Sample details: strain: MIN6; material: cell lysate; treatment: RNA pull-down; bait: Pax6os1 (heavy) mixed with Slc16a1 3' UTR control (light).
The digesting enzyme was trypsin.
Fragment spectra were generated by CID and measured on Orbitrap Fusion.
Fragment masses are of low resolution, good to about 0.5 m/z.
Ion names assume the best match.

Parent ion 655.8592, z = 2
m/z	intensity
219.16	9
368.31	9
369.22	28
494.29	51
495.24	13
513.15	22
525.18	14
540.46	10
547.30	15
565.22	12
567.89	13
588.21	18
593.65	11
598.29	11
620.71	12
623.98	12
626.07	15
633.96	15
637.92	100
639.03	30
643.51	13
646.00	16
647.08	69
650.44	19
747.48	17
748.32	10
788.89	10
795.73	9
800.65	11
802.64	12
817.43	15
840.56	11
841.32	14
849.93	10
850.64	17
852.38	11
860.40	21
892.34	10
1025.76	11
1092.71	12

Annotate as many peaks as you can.
219.16: b2, 494.29: y4, 495.24: y4 iso1, 647.08: precursor-H2O(2+), 650.44: y6, 817.43: b8, 850.64: y8, 1092.71: y10

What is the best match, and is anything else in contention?
AM(ox)LESIGVPLEK(+8)
Assignment confidence: 0.99

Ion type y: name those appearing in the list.
y4, y6, y8 and y10.

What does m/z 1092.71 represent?
The annotation at m/z 1092.71 is y10, which stands for the last 10 residues (LESIGVPLEK), charge 1+.